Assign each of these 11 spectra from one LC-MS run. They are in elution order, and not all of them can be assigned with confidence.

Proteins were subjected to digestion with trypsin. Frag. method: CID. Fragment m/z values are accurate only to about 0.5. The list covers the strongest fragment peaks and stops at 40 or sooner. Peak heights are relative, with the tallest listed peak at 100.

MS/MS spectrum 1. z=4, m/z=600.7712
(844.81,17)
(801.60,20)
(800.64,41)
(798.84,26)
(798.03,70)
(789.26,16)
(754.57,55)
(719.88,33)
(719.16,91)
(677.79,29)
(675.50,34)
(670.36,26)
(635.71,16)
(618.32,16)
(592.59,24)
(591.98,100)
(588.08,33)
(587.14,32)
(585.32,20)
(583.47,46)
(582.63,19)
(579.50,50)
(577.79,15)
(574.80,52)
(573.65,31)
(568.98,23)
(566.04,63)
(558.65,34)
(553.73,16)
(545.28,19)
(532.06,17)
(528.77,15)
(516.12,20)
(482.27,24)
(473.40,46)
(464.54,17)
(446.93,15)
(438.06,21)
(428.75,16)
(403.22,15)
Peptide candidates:
  DERFEQSASNFYQQQAEGHK at M+1 (75%)
Assigned peaks: 403.22 b6++ | 446.93 b7++ | 482.27 b8++ | 582.63 b10++ | 618.32 y10++ or y16+++ | 675.50 y11++ | 719.16 y12++ or y18+++ | 754.57 y13++ | 798.03 y14++

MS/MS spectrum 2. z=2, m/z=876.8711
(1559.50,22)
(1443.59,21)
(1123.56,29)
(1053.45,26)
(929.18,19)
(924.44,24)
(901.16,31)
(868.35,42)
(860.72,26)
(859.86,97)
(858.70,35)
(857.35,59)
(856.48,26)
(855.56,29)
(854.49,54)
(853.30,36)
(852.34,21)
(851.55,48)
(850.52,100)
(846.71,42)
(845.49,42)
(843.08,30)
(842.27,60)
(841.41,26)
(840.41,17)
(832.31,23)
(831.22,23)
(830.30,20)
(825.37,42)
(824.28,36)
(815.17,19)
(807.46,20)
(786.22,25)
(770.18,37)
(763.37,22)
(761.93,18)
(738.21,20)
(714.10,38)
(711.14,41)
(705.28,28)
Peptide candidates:
  (cam)-HDDFEEAFTAQEEK (20%)
  H(cam)DDFEEAFTAQEEK (10%)
  HD(cam)DFEEAFTAQEEK (5%)
Positional isomers that this scan does not fully resolve.
Assigned peaks (first sequence): 705.28 y6 | 830.30 b6 | 901.16 b7 | 1443.59 y12

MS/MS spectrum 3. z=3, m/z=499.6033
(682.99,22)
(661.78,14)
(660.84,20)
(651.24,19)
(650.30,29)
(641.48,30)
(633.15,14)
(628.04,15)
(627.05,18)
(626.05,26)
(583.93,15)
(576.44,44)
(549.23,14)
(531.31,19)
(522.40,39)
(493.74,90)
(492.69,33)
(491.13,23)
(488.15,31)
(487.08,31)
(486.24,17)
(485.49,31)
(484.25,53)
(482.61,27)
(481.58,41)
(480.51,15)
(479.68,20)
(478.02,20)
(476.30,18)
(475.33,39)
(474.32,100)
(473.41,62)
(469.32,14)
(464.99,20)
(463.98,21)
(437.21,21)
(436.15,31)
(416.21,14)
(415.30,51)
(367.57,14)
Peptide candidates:
  (cam)-RGQSFTITLNFR (65%)
Assigned peaks: 436.15 y3 | 493.74 precursor-H2O+++ | 531.31 b9++ or y4-H2O | 549.23 y4 | 650.30 y5

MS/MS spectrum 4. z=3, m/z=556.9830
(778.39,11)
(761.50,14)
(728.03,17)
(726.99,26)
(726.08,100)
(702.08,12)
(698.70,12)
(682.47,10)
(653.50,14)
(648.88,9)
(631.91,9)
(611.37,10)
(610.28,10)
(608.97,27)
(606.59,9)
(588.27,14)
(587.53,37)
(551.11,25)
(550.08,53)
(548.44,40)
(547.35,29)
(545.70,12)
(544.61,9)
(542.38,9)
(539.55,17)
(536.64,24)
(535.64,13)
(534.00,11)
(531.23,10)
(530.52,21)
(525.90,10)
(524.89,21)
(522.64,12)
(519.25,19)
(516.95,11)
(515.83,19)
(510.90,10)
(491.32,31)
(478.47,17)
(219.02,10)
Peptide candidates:
  ITEIIPVTGPREGGTK at M+1 (75%)
Assigned peaks: 491.32 y5 | 519.25 y15+++ | 550.08 y11++ | 606.59 y12++ | 682.47 b13++ | 702.08 b14-H2O++ | 761.50 b15++ | 778.39 y15++

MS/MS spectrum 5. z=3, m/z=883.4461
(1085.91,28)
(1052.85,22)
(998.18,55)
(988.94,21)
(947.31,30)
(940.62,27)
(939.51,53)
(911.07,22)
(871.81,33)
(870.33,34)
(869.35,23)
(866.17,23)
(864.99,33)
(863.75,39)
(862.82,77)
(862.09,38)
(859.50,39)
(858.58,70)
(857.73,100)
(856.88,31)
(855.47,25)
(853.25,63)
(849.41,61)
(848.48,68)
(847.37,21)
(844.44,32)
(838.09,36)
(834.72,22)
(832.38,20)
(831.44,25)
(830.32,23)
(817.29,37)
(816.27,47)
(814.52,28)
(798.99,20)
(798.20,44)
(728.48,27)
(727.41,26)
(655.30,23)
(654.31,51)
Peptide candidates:
  (cam)-TFSHELSDFGLESTTGEVPVVAIR (25%)
  TFSH(cam)ELSDFGLESTTGEVPVVAIR (5%)
Positional isomers that this scan does not fully resolve.
Assigned peaks (first sequence): 654.31 y6 | 655.30 y6 isotope | 838.09 y16++ | 855.47 b15++ | 939.51 y9 | 940.62 y9 isotope | 988.94 b18-H2O++ | 998.18 b18++

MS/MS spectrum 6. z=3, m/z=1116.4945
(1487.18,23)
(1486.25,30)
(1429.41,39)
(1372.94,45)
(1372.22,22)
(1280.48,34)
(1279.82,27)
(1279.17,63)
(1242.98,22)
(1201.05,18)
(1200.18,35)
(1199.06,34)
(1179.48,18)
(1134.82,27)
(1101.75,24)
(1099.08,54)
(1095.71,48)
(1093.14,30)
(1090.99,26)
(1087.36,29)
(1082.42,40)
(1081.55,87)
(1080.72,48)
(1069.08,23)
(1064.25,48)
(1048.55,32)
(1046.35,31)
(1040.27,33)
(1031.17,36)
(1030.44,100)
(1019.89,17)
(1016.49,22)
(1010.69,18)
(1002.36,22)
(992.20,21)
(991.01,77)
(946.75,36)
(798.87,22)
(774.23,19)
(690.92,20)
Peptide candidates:
  ASAFNNWC(cam)ENAEEDLSEPVH(cam)C(cam)VSLNEIR (20%)
  ASAFNNWC(cam)ENAEEDLSEPVHC(cam)VSLNE(cam)IR (10%)
Positional isomers that this scan does not fully resolve.
Assigned peaks (first sequence): 690.92 y11++ | 774.23 b7-NH3 | 798.87 y13++ | 1040.27 y25+++ | 1064.25 y26+++ | 1093.14 y27+++ | 1134.82 y19++ | 1179.48 b20++ | 1199.06 y20++ | 1279.17 y21++ | 1372.22 y22++ | 1429.41 y23++ | 1486.25 y24++

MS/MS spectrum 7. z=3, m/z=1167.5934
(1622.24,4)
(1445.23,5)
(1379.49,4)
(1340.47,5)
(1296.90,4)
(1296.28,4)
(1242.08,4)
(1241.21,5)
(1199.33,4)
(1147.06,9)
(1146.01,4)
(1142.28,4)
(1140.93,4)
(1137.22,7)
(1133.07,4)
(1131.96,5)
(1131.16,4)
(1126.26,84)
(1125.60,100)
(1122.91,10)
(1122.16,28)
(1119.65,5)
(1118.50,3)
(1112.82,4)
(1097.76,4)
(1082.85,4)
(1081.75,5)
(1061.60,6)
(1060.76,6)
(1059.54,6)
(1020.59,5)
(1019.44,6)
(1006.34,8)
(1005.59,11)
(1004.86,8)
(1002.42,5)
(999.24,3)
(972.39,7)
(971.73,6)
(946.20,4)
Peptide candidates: unidentified

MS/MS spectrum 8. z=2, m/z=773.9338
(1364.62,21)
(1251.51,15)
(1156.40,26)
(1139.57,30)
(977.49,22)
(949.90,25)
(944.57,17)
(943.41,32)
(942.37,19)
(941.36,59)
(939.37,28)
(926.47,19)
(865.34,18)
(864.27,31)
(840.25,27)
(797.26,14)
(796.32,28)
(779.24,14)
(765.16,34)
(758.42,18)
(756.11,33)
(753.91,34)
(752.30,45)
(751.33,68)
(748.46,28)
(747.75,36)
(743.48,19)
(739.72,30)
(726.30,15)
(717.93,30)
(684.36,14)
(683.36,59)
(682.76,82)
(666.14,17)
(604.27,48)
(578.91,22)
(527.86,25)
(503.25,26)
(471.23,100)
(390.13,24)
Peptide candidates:
  (cam)-GNLEVLLFTIQSR (55%)
  GNLE(cam)VLLFTIQSR (10%)
Positional isomers that this scan does not fully resolve.
Assigned peaks (first sequence): 390.13 y3 | 471.23 b4 | 503.25 y4 | 604.27 y5 | 683.36 b6 | 684.36 b6 isotope | 751.33 y6 | 765.16 precursor-H2O++ | 796.32 b7 | 797.26 b7 isotope | 864.27 y7 | 865.34 y7 isotope | 926.47 b8-NH3 | 943.41 b8 | 944.57 b8 isotope | 977.49 y8 | 1139.57 b10-H2O

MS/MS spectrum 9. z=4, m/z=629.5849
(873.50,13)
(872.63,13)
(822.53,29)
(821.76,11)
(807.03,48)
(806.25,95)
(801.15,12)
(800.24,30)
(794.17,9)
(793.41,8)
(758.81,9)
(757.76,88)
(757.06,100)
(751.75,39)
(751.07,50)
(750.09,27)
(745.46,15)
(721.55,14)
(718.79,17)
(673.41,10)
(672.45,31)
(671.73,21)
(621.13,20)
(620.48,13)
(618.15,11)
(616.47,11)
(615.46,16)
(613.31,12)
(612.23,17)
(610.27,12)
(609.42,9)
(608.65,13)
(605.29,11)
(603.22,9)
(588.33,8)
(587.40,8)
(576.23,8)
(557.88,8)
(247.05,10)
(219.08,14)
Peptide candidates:
  VFN(deam)HC(cam)LTGSGVIDWLVSNKLVR (90%)
Chemical formula: C113H179N31O32S
Calculated monoisotopic mass: 2514.3053 Da
Order not shown by the fragments: N3-L6, W14-R22
Assigned peaks: 219.08 a2 | 247.05 b2 | 557.88 y9++ | 587.40 b11++ | 615.46 y10++ | 721.55 y12++ | 750.09 y13++ | 757.06 y20+++ | 793.41 y14++ | 806.25 y21+++ | 872.63 y16++ | 873.50 b7

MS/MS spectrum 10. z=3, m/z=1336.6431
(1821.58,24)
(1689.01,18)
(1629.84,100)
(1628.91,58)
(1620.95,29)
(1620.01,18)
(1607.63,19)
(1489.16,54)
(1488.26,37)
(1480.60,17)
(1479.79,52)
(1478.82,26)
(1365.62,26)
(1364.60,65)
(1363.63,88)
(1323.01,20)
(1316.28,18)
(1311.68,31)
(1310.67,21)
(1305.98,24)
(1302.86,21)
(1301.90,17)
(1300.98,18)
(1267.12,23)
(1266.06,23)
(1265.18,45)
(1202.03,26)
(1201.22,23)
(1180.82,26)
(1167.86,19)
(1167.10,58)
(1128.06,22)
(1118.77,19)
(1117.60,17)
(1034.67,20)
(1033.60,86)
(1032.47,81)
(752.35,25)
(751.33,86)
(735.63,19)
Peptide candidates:
  YLNQDYETLRNEC(cam)LEAGALFQDPSFPALPSSLGYK at M+1 (45%)
Assigned peaks: 751.33 y7 | 752.35 y7 isotope | 1032.47 y10 | 1033.60 y20++ | 1201.22 b20++ | 1265.18 b21++ | 1323.01 b22++ | 1363.63 y13 | 1364.60 y13 isotope | 1478.82 y14 | 1488.26 b25++ | 1628.91 b28++

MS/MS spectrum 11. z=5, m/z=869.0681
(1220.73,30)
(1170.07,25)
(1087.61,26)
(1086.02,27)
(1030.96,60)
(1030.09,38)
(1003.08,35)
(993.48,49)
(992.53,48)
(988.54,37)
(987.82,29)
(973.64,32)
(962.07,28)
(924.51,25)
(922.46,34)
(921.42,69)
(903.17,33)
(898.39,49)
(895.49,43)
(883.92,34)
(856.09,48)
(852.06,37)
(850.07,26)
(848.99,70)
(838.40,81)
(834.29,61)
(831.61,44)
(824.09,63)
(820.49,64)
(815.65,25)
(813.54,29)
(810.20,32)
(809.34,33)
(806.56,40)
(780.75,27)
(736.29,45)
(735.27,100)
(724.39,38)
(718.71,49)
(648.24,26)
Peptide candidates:
  LLSHC(cam)LLVTLASH(cam)HPADFTPAVHASLDKFLASVSTVLTSK (10%)
  LLSHC(cam)LLVTLASH(cam)HPADFTPAVHASLDKFIASVSTVLTSK (10%)
  LLSHC(cam)LLVTLASHH(cam)PADFTPAVHASLDKFLASVSTVLTSK (10%)
  (cam)-LLSHC(cam)LLVTLASHHPADFTPAVHASLDKFLASVSTVLTSK (5%)
Assigned peaks (first sequence): 648.24 y6 | 724.39 b6 | 735.27 y7 | 736.29 y7 isotope | 780.75 b21+++ | 813.54 b22+++ | 820.49 b14++ | 834.29 y8 | 921.42 y9 | 922.46 y9 isotope | 962.07 b17++ | 987.82 b27+++ | 992.53 y10 | 1086.02 y21++ or b19++ | 1087.61 y11-H2O | 1170.07 b21++ or b32+++